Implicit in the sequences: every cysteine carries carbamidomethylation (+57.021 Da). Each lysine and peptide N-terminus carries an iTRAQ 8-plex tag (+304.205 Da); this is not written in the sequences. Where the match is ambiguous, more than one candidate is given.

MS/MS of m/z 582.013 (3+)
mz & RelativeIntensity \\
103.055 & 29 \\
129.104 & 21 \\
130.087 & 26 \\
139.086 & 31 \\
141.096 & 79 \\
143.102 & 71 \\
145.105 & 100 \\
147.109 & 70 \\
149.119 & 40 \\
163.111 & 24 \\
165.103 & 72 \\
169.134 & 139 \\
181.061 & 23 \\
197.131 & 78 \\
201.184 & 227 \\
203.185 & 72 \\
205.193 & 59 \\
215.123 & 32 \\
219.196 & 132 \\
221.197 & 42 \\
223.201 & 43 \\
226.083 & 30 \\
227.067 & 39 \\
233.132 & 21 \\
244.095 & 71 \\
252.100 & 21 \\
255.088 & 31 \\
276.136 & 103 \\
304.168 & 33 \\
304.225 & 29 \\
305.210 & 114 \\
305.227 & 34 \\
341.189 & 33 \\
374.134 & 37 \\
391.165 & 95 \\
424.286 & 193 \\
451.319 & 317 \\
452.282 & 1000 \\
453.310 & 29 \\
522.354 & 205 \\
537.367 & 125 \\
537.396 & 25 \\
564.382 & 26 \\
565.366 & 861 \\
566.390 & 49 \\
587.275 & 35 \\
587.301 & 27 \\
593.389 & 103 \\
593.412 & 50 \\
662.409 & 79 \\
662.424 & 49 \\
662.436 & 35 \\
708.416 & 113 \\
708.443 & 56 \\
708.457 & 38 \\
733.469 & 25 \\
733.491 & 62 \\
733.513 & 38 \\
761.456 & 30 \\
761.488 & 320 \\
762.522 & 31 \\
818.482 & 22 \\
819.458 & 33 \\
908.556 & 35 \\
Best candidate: FLPVFQDAAK
Posterior probability: 0.99
Modifications: only the fixed ones; Elemental formula: C69[13C]14H130N18[15N]2O20; Explained intensity: 59%; Bonds covered: 9 of 9; Order not fixed by the main ion series: none
Assigned peaks: b1 = 452.282 | b2 = 565.366 | b4 = 761.488 | y1 = 451.319 | y2 = 522.354 | a1 = 424.286 | a2 = 537.367 | y4 = 708.416 | internal FQ = 276.136 | y3 = 593.389 | internal QD = 244.095 | a4 = 733.491 | b3 = 662.424 | b5 = 908.556 | y5-NH3 = 819.458

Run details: This sample is of Arachis hypogaea origin. Recorded for this sample: run type: fraction series; material: shell; extract: high-pH reversed-phase peptide fraction; itraq channels: mixed treatment conditions. Digestion enzyme: trypsin. Spectra were acquired on TripleTOF 5600.